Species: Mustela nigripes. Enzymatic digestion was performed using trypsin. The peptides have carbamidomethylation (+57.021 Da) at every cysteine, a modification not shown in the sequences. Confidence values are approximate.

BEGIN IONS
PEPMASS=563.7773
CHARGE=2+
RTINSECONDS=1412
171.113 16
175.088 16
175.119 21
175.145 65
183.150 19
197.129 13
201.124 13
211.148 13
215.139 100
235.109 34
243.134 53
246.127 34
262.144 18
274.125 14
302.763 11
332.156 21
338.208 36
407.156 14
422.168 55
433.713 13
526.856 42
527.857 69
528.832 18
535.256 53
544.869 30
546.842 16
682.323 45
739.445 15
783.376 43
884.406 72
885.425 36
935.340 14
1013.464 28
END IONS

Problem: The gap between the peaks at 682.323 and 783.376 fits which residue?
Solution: The residue matching the gap of 101.053 is threonine (T), residue mass 101.048.

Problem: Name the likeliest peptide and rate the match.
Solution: LETTFLCDK
How sure: near certain

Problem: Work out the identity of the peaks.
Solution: 262.144: y(2); 422.168: y(3); 535.256: y(4); 682.323: y(5); 783.376: y(6); 884.406: y(7); 1013.464: y(8); 243.134: b(2); 433.713: y(7)-H2O 2+; 215.139: a(2); 246.127: internal LC-CO; 274.125: internal LC

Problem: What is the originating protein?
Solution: Disintegrin and metalloproteinase domain-containing protein 29-like (LOC101683870, A0A8U0T8T7, Mustela putorius), residues 430 to 438; it is shared, with other genes numbering 1.